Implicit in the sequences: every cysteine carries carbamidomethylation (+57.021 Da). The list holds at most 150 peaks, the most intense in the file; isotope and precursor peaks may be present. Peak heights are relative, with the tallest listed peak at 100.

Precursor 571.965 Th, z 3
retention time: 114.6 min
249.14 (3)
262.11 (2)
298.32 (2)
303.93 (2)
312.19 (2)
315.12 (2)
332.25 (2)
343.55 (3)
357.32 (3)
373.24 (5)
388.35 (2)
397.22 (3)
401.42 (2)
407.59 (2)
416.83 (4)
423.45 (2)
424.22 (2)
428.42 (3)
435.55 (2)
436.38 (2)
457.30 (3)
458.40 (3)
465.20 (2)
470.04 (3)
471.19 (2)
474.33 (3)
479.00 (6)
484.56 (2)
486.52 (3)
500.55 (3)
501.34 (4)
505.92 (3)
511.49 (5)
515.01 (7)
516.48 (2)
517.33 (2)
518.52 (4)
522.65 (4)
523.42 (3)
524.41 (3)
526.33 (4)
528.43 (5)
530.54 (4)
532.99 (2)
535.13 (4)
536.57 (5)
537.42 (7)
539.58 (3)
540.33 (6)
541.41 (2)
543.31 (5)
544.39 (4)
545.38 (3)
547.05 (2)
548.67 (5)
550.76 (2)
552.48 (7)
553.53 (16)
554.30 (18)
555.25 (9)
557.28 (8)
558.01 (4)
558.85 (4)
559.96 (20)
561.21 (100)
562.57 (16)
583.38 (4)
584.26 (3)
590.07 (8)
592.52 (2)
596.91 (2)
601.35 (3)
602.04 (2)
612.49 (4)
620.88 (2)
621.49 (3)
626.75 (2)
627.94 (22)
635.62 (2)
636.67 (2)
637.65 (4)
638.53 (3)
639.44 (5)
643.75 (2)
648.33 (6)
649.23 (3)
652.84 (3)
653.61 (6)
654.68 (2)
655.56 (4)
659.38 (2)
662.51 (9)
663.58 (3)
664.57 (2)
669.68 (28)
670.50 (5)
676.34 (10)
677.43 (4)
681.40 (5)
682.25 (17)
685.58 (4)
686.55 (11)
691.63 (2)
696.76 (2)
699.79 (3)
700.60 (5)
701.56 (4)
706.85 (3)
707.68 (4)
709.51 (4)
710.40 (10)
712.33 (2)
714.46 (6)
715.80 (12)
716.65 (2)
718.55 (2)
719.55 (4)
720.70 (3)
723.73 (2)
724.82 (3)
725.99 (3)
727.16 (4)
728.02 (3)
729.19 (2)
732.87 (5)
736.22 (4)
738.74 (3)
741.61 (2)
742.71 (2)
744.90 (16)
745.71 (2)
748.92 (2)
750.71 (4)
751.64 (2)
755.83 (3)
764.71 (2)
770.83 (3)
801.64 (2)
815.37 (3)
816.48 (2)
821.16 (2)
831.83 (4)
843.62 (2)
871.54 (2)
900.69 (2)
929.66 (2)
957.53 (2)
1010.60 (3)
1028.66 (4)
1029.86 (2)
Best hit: EFNPIIENALDTTTK(+8) [high]
PTMs: a heavy SILAC label on K15
Formula: C69[13C]6H120N16[15N]2O27
Calculated monoisotopic mass: 1712.8712 Da
Backbone bonds with an ion: 4 of 14
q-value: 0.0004
Measured neutral mass: 1712.873 Da
Order not fixed by the main ion series: E1-N3, P4-I5, E7-A9, L10-K15
Labelled peaks:
562.57 → b(10)-H2O++
601.35 → b(5)
662.51 → y(12)++
686.55 → y(6)
710.40 → y(13)-H2O++
714.46 → b(6)

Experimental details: Material from Staphylococcus aureus subsp. aureus str. Newman was analysed. Proteolysis: trypsin. For these spectra the fragmentation method was CID. Fragment tolerance: 0.5 m/z.